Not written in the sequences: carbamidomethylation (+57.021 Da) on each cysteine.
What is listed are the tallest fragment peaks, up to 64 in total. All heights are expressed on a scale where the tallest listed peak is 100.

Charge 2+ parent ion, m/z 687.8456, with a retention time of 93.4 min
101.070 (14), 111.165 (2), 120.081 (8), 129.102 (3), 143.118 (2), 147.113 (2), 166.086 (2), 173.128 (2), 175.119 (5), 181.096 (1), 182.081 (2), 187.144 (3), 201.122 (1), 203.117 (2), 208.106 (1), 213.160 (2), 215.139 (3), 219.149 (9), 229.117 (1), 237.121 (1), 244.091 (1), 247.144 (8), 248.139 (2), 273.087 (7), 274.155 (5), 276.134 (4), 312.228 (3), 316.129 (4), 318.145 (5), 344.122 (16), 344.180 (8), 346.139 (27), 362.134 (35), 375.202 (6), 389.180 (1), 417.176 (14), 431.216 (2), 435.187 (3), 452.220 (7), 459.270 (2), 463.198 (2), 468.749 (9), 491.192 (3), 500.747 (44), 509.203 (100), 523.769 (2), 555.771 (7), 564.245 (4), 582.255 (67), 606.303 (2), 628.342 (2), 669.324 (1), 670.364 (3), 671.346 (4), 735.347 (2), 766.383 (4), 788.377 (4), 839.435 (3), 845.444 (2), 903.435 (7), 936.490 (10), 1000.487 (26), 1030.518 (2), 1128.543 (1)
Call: VFQPPAEM(ox)AAAAR
Reliability: almost certain, 99%
Modifications: oxidation on M8
Molecular formula: C60H95N17O18S
Precursor error: +0.3 ppm
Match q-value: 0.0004
Observed mass: 1373.677 Da
Residues the ladder does not order: V1-F2, P5-A6
Explained peaks:
m/z 101.070: imm(Q)
m/z 120.081: imm(F)
m/z 175.119: y1
m/z 219.149: a2
m/z 247.144: b2
m/z 375.202: b3
m/z 452.220: y9++
m/z 459.270: y5
m/z 468.749: y10-CH4SO++
m/z 500.747: y10++
m/z 555.771: y11-H2O++
m/z 606.303: y6
m/z 671.346: y7-CH4SO
m/z 735.347: y7
m/z 788.377: y8-H2O
m/z 839.435: y9-CH4SO
m/z 903.435: y9
m/z 936.490: y10-CH4SO
m/z 1000.487: y10
m/z 1128.543: y11

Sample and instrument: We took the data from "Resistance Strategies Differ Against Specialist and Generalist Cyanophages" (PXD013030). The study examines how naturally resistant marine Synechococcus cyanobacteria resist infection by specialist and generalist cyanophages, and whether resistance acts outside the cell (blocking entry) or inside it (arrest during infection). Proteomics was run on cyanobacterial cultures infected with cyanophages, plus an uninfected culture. Sample conditions: organism: Synechococcus; treatment: cyanophage infection. Protein digestion was performed with trypsin. MS instrument: Q Exactive | fragmentation: HCD.